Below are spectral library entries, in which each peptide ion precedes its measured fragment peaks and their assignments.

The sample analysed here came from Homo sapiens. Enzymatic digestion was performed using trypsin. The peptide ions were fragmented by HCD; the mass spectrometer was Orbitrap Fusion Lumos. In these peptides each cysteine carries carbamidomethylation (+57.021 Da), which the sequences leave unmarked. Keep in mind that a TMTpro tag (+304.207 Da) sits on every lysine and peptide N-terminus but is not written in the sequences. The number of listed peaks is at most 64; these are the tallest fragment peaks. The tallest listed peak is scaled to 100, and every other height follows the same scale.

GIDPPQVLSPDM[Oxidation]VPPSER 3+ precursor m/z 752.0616
> 110.071;4
> 175.119;4 y1
> 178.406;25
> 178.412;12
> 212.139;11
> 213.087;3 int(DP)
> 226.118;10 int(PQ)
> 230.170;4
> 300.119;2 int(SPD)
> 305.214;3 whole tag
> 323.171;22 int(PPQ)
> 323.225;4
> 325.187;3 int(PQV)
> 344.204;13
> 360.122;9 int(PDM[Oxidation])
> 362.236;4 b1
> 392.730;5
> 394.245;3
> 401.243;10
> 422.239;4 int(PPQV)
> 431.196;3
> 451.320;11
> 456.760;9
> 475.320;8 b2
> 488.246;4 y4
> 506.293;6
> 508.342;10
> 518.228;3
> 522.245;8 y9++
> 525.266;3
> 565.761;2 y10++
> 568.273;6 y5-NH3
> 585.299;42 y5
> 589.345;6
> 590.347;100 b3
> 600.342;3
> 621.425;3
> 637.382;3
> 637.421;7
> 684.367;4 y6
> 687.400;24 b4
> 708.458;6
> 718.404;4
> 722.365;4
> 767.404;8 y7-CH4SO
> 775.427;4
> 831.403;5 y7
> 845.517;3
> 853.457;2
> 854.461;2
> 882.431;3 y8-CH4SO
> 912.511;17 b6
> 946.428;4 y8
> 979.483;28 y9-CH4SO
> 1011.579;7 b7
> 1043.481;26 y9
> 1066.516;23 y10-CH4SO
> 1124.662;3 b8
> 1130.513;17 y10
> 1179.599;9 y11-CH4SO
> 1211.694;2 b9
> 1243.597;8 y11
> 1278.667;4 y12-CH4SO
> 1342.669;2 y12
Assignment confidence: very high

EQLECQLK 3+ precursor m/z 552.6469
> 149.467;4
> 149.482;5
> 149.492;7
> 149.497;5
> 149.502;7
> 149.507;6
> 149.511;8
> 149.516;12
> 149.521;13
> 149.527;23
> 149.532;16
> 149.536;33
> 149.542;59
> 149.548;44
> 149.553;18
> 149.558;24
> 149.563;17
> 149.568;12
> 149.573;11
> 149.578;5
> 149.583;7
> 149.588;5
> 149.592;6
> 149.598;5
> 149.607;5
> 178.064;11
> 178.406;25
> 197.128;6
> 230.170;7
> 243.134;4
> 263.106;20
> 272.070;9
> 281.662;4
> 289.096;16
> 305.214;10 whole tag
> 337.730;5
> 388.288;5
> 420.242;6
> 434.257;22 b1
> 451.283;5
> 451.320;100 y1
> 533.326;9
> 534.321;7 a2
> 538.352;7
> 562.316;71 b2
> 564.404;47 y2
> 566.347;5
> 647.404;9 a3
> 663.327;28
> 675.399;43 b3
> 675.438;12 y3-NH3
> 692.462;10 y3
> 729.447;5
> 748.453;6
> 750.359;5
> 750.961;6
> 776.409;5
> 776.449;5 a4
> 779.367;4
> 804.442;46 b4
> 843.489;8
> 845.432;6
> 852.492;8 y4
> 964.471;5 b5
Assignment confidence: very high

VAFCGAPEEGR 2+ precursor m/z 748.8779
> 148.400;2
> 148.511;3
> 149.068;3
> 158.092;4 y1-NH3
> 175.119;11 y1
> 178.403;6
> 178.410;33
> 199.108;2
> 227.103;6
> 230.170;10
> 232.140;29 y2
> 232.177;2
> 233.180;3
> 305.214;10 whole tag
> 356.145;5 int(PEE)
> 361.183;20 y3
> 374.720;5
> 376.288;19 a1
> 404.283;34 b1
> 413.167;3 int(PEEG)
> 451.321;3
> 475.321;17 b2
> 527.246;6
> 552.241;3
> 570.252;14 y5-NH3
> 587.279;17 y5
> 594.393;3 a3
> 622.389;11 b3
> 658.316;6 y6
> 715.337;11 y7
> 739.874;3 parent-H2O++
> 740.366;2 parent-NH3++
> 754.425;3 a4
> 782.420;6 b4
> 839.440;10 b5
> 875.367;13 y8
> 882.483;9 a6
> 910.478;36 b6
> 1022.435;19 y9
> 1093.472;51 y10
> 1136.572;6 b8
> 1192.540;10
> 1264.575;8
> 1265.603;7
> 1267.585;15
> 1317.591;2
> 1318.586;10
> 1321.599;4
> 1322.607;6
> 1323.606;6
> 1324.606;10
> 1334.615;18
> 1335.612;77
> 1336.611;100
> 1337.738;3
> 1339.622;59
> 1340.626;67
> 1341.629;98
> 1341.745;3
> 1363.609;3
> 1364.608;4
> 1365.611;4
> 1368.621;4
> 1369.621;5
Assignment confidence: very high